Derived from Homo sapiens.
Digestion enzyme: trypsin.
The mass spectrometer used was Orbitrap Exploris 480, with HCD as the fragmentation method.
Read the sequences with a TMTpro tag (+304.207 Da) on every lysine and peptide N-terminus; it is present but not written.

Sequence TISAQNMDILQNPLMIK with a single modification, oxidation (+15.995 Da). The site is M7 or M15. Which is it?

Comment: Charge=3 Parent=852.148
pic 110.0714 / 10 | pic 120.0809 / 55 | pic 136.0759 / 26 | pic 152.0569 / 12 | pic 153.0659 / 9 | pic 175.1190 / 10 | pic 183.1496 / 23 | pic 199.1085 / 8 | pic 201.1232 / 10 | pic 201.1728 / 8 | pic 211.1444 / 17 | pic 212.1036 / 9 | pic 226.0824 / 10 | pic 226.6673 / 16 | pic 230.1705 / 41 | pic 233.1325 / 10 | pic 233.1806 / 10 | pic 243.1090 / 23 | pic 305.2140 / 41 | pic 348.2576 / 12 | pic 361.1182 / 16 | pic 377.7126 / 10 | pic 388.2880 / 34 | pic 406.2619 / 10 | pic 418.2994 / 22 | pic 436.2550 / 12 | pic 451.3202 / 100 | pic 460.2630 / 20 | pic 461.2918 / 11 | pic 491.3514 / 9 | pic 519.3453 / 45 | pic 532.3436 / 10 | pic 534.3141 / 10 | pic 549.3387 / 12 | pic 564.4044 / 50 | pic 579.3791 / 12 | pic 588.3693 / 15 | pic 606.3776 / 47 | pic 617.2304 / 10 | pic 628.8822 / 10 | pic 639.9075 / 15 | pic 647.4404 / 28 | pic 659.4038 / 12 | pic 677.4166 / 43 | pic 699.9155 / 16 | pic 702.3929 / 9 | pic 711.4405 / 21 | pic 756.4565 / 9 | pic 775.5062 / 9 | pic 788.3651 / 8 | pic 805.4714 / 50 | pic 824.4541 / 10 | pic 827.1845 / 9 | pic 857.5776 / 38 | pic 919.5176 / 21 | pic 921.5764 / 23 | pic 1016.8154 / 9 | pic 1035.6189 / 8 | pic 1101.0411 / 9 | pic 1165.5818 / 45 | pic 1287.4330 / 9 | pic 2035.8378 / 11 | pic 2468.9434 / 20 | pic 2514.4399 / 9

So it is M15: TISAQNMDILQNPLM[Oxidation]IK. Modification at M15 explains y3 at 711.4405, y5 at 921.5764 and b8 at 1165.5818; modification at M7 does not.

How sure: very strong
Fragment ions: 451.3202 [y1] | 564.4044 [y2] | 805.4714 [b5] | 606.3776 [b3] | 519.3453 [b2] | 1165.5818 [b8] | 677.4166 [b4] | 305.2140 [whole tag] | 857.5776 [y5-CH4SO] | 647.4404 [y3-CH4SO] | 243.1090 [int(QN)] | 183.1496 [int(PL-CO)] | 921.5764 [y5] | 919.5176 [b6] | 711.4405 [y3] | 211.1444 [int(PL)] | 361.1182 [int(NMD)] | 588.3693 [b3-H2O] | 659.4038 [b4-H2O] | 461.2918 [y5++] | 201.1232 [int(IS)] | 406.2619 [b1] | 491.3514 [a2] | 212.1036 [int(NP)] | 1035.6189 [y6]